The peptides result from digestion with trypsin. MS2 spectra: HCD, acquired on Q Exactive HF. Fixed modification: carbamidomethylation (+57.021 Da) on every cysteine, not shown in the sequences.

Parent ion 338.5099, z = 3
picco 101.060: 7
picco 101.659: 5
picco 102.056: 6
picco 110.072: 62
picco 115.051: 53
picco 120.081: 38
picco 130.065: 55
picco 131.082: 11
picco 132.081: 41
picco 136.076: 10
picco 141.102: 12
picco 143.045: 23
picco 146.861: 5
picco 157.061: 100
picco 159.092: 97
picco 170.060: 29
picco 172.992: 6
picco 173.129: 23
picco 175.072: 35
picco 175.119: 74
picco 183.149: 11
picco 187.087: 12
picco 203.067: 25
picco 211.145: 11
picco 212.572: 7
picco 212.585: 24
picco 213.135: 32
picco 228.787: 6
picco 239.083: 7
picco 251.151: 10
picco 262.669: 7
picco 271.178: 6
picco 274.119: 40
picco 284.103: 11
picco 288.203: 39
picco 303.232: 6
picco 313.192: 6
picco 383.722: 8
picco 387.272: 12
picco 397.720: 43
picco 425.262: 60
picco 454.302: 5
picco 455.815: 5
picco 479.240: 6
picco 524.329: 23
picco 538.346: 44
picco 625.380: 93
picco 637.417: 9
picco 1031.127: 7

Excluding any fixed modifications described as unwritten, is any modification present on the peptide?
No, none.

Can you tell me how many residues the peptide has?
Number of residues: 8.

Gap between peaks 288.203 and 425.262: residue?
The residue mass of histidine (H) is 137.059, which matches the gap of 137.059.

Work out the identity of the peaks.
175.119 (y1) | 288.203 (y2) | 425.262 (y3) | 213.135 (y3++) | 538.346 (y4) | 625.380 (y5) | 313.192 (y5++) | 203.067 (b2) | 271.178 (y2-NH3) | 397.720 (y6-NH3++) | 175.072 (a2) | 251.151 (internal-IH) | 274.119 (internal-WS) | 110.072 (imm H) | 159.092 (imm W)

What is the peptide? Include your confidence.
  SDWSIHLR | 0.99

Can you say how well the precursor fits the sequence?
The calculated m/z equals 338.5103; accordingly, the error equals -1.1 ppm.

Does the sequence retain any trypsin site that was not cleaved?
No.